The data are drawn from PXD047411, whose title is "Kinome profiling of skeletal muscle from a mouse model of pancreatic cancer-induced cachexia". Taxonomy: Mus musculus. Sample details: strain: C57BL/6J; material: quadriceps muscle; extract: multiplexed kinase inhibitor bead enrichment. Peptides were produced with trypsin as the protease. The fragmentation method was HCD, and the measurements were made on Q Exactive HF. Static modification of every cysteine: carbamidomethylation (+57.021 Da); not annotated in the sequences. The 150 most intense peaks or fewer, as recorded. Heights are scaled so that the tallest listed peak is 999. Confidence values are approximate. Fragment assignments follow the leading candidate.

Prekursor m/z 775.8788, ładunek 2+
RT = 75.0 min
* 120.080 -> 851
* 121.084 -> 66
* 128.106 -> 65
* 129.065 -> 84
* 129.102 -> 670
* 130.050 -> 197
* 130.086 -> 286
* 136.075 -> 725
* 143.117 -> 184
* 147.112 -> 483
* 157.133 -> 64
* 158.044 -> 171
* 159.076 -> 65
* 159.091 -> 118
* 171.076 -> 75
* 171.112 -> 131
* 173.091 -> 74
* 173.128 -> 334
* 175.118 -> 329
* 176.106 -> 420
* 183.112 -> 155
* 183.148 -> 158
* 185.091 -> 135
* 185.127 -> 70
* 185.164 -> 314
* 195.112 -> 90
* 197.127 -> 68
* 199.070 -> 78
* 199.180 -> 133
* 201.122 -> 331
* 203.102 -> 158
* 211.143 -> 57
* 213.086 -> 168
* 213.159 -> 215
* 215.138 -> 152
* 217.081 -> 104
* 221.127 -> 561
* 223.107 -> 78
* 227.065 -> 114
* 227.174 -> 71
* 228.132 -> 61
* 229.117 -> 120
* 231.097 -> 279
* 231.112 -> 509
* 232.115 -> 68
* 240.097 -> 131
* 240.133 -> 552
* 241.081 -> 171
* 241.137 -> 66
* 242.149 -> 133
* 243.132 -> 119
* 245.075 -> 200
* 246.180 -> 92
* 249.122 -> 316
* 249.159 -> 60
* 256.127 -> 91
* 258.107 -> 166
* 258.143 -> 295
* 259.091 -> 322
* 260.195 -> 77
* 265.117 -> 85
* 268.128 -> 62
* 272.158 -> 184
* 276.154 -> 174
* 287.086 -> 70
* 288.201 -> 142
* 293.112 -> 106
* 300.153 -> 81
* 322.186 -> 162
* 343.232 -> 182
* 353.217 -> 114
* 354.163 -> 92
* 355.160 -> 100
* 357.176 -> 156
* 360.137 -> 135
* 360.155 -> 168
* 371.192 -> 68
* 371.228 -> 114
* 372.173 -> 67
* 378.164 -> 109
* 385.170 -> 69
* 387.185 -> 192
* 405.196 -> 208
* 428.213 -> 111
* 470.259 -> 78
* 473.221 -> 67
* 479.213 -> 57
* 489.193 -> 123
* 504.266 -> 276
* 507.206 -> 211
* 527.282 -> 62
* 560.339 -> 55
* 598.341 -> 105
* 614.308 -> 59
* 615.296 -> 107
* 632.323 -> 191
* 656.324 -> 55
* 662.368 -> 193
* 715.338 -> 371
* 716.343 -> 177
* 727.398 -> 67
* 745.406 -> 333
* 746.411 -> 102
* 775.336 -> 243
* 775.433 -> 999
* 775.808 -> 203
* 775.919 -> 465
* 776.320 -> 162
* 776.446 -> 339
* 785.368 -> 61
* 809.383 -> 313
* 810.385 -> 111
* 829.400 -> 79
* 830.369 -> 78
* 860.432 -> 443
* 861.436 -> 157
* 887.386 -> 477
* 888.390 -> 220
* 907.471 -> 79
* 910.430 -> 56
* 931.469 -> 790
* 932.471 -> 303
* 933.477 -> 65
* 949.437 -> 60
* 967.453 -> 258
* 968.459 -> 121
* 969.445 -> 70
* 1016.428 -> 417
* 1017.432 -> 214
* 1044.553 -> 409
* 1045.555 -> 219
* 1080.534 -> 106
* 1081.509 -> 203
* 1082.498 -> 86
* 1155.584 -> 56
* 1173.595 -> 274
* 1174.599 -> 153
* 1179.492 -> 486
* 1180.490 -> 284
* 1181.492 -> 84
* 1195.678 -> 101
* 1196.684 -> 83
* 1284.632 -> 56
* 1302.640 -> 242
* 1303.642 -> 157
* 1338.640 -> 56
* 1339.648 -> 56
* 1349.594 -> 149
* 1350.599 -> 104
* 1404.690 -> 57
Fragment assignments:
147.112 → y1+
276.154 → y2+
405.196 → y3+
504.266 → y4+
632.323 → y5+
745.406 → y6+
860.432 → y7+
931.469 → y8+
1044.553 → y9+
1173.595 → y10+
1302.640 → y11+
249.122 → b2+
378.164 → b3+
507.206 → b4+
129.102 → y1-H2O+
130.086 → y1-NH3+
258.143 → y2-H2O+
387.185 → y3-H2O+
614.308 → y5-H2O+
615.296 → y5-NH3+
727.398 → y6-H2O+
1155.584 → y10-H2O+
1284.632 → y11-H2O+
231.112 → b2-H2O+
360.155 → b3-H2O+
489.193 → b4-H2O+
221.127 → a2+
479.213 → a4+
300.153 → internal LAD
354.163 → internal EEL-H2O
357.176 → internal DLQ
360.137 → internal TEE
372.173 → internal EEL
428.213 → internal ADLQ
473.221 → internal TEEL
120.080 → F immonium
121.084 → F immonium isotope
232.115 → b2-H2O+ isotope
746.411 → y6+ isotope
861.436 → y7+ isotope
932.471 → y8+ isotope
933.477 → y8+ 2nd isotope
1045.555 → y9+ isotope
1174.599 → y10+ isotope
1303.642 → y11+ isotope
Proposed sequence: FTEELADLQVEEK, probability 99%
Chemical formula: C68H107N15O26 | Calculated mass: 1549.7512 Da | Matched intensity: 37% | Bond coverage: 11 of 12 | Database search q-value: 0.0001 | From protein: Obscurin (Obscn, A2AAJ9) | Neutral mass: 1549.743 Da
Another precursor seems to contribute: VIEQLGTPSAEFMK/2 at m/z 775.39, with b2+ 213.159, b4+ 470.259, y7+ 809.383, y8+ 910.430, y9+ 967.453, y10+ 1080.534